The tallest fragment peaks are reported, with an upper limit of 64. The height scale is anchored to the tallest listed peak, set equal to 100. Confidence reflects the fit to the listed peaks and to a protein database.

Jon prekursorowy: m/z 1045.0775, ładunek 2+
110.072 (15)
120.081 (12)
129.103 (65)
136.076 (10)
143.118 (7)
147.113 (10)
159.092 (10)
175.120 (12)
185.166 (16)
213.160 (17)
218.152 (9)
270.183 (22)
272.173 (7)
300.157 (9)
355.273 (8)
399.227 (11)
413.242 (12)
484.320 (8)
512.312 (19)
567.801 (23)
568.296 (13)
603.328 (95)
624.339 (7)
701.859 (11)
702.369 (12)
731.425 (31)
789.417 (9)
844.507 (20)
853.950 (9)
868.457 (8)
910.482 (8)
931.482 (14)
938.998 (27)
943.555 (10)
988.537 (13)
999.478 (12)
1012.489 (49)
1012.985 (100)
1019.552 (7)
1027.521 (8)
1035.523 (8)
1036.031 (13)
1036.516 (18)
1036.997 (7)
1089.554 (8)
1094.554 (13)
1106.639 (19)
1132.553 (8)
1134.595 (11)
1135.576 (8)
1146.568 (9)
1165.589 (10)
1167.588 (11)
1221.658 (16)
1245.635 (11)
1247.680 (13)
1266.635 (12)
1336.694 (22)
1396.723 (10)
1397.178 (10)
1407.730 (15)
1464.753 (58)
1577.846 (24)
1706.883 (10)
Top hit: IVGLELGADDYVIKPFSPR, high, 99%
PTMs: none; Mass error: +7.1 ppm; Bond coverage: 16 of 18; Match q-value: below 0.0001; Protein: Phosphate regulon transcriptional regulatory protein PhoB (phoB, Q72D47); Precursor neutral mass: 2088.140 Da; Order taken from the database: P15-S17
Assigned peaks: y5 at 603.328 | y13 at 1464.753 | y6 at 731.425 | y17 2+ at 938.998 | y14 at 1577.846 | b3 at 270.183 | y11 at 1336.694 | y7 at 844.507 | y9 at 1106.639 | b5 at 512.312 | b2 at 213.160 | y10 at 1221.658 | a2 at 185.166 | y12 at 1407.730 | y18 2+ at 988.537 | int(GLEL) at 413.242 | y1 at 175.120 | F immonium at 120.081 | b12 at 1245.635 | int(VGLE) at 399.227 | Y immonium at 136.076 | y15 at 1706.883 | y14 2+ at 789.417 | int(GLE) at 300.157 | y15 2+ at 853.950 | b11 at 1146.568 | y16 2+ at 910.482 | y2 at 272.173
Probable second peptide in the scan: LDGRDIHIVDLPGTYSLTAYTQEEVVAR, charge 3, m/z 1044.54; its peaks: y8 at 931.482 | y9 at 1094.554 | b10 at 1134.595 | y10 at 1165.589 | b11 at 1247.680 | y11 at 1266.635

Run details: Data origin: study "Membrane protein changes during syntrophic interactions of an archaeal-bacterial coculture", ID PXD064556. Species in the dataset: Nitratidesulfovibrio vulgaris str. Hildenborough and Methanococcus maripaludis S2. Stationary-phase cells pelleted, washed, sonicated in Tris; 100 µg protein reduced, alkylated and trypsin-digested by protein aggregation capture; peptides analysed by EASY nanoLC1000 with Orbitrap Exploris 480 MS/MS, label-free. Sample conditions: material: whole cells; medium: CCMA medium, anaerobic, 37 °C; time: stationary phase. Proteolysis: trypsin. Spectra were acquired by HCD fragmentation; the instrument was Orbitrap Exploris 480.